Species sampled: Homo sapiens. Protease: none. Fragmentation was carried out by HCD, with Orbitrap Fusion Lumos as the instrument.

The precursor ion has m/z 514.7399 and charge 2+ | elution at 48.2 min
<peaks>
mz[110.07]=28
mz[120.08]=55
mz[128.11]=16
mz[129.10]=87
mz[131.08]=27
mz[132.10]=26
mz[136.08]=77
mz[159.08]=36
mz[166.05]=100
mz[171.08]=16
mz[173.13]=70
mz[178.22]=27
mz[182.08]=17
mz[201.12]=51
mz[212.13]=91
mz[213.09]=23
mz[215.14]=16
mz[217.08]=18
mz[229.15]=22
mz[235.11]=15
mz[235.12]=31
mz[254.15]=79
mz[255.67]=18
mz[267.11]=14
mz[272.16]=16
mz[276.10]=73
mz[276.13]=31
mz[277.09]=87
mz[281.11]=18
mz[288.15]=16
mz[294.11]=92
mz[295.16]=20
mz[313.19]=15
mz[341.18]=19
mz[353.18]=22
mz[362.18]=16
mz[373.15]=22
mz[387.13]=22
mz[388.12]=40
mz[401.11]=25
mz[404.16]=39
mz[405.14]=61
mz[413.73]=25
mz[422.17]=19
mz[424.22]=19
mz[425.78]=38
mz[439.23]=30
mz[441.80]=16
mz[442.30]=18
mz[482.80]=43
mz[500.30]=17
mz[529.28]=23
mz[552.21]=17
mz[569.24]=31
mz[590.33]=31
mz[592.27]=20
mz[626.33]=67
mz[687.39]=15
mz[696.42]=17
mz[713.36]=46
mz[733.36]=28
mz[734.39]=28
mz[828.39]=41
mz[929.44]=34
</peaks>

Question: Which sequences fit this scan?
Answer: ASLSTFQQM[+15.9949]
Reliability: 0.99

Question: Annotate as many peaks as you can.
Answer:
immonium F: 120.08
a2: 131.08
b2: 159.08
y1: 166.05
b3-H2O: 254.15
b3: 272.16
y2-H2O: 276.10
y2-NH3: 277.09
internal SLS: 288.15
y2: 294.11
b4-H2O: 341.18
y3-H2O: 404.16
y3-NH3: 405.14
y3: 422.17
y4-NH3: 552.21
y4: 569.24